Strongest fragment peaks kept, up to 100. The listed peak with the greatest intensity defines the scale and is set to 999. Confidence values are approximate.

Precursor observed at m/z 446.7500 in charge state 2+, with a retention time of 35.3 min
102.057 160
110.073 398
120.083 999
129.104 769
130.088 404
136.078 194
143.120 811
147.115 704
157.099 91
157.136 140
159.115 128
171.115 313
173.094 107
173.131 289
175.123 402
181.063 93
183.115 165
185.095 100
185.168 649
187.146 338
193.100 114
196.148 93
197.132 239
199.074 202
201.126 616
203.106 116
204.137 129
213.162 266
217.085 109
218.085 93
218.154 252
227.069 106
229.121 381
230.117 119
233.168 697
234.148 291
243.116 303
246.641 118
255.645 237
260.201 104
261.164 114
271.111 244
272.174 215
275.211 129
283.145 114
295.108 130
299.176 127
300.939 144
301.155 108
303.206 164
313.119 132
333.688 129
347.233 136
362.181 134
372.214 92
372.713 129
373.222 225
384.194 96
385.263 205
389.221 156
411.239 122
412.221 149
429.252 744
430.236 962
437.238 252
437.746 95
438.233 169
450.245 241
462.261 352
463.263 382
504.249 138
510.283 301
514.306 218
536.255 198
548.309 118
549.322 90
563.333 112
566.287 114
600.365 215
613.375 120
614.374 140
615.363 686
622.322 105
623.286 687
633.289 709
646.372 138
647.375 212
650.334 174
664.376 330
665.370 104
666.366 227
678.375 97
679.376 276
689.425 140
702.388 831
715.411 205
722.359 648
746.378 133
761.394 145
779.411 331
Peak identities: 147.115 y1; 204.137 y2; 303.206 y3; 450.245 y4; 563.333 y5; 664.376 y6; 779.411 y7; 229.121 b2; 746.378 b7; 129.104 y1-H2O; 130.088 y1-NH3; 646.372 y6-H2O; 715.411 y7-CH4SO; 761.394 y7-H2O; 201.126 a2; 437.746 precursor-H2O++; 438.233 precursor-NH3++
Interpretation: IDTIM[+15.9949]VGK
Conf.: firm
Elemental formula: C38H69N9O13S; Share of listed intensity explained: 19%; Cleavages seen: 7 of 7; From protein: CDP-glycerol glycerophosphotransferase family protein (RAK27_01415, A0AAW9JLN7); Species: Carnobacterium maltaromaticum; Residues whose order the peaks leave open: none

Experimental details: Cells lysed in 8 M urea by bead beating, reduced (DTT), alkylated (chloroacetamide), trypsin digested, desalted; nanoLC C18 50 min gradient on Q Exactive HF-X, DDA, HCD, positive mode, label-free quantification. The digesting enzyme was trypsin. Recorded with HCD fragmentation (instrument: Q Exactive HF-X).